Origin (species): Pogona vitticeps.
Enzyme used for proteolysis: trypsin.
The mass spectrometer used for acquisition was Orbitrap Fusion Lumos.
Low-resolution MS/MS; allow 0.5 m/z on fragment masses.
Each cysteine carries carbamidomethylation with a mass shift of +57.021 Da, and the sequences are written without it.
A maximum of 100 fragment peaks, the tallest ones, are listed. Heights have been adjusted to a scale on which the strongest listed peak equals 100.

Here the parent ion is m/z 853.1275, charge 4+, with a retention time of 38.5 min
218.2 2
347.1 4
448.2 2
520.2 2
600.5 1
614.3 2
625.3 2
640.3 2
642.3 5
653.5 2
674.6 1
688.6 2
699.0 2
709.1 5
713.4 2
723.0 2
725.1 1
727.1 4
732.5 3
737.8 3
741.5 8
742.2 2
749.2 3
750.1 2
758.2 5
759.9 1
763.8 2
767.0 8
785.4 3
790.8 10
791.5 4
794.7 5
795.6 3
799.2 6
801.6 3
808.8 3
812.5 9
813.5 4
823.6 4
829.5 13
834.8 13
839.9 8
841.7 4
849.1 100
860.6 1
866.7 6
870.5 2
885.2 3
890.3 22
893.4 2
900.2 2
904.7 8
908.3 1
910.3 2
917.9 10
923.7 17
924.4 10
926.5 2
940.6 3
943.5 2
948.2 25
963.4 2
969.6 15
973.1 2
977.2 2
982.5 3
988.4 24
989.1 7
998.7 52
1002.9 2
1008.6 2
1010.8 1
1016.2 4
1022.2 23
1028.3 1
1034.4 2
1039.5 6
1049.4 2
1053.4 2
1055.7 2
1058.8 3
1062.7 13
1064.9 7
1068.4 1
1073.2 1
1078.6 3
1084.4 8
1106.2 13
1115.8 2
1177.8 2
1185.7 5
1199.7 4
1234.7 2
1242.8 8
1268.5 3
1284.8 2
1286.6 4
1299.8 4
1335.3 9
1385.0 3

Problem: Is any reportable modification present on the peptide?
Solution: None to report.

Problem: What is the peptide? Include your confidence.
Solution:
* CGETGHVAINCSKTSEVNCYRCGESGHLAR, confident

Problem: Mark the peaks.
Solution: b2 218.2 | b3 347.1 | y6 640.3 | b6 642.3 | b7 741.5 | b8 812.5 | b8 M+1 813.5 | y15^2+ 904.7 | y24^3+ 923.7 | b24^3+ 924.4 | y16^2+ 948.2 | y25^3+ or y9-NH3 969.6 | b18^2+ 973.1 | y26^3+ 988.4 | y17^2+ 998.7 | y27^3+ 1022.2 | b10 1039.5 | y18^2+ 1062.7 | y19^2+ 1106.2 | b11 1199.7 | y21^2+ 1242.8 | b12-H2O 1268.5 | b12 1286.6 | y22^2+ 1299.8 | y23^2+ 1335.3

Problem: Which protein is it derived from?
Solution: CCHC-type zinc finger nucleic acid binding protein (CNBP, A0A6J0UBS2), residues 134 to 163.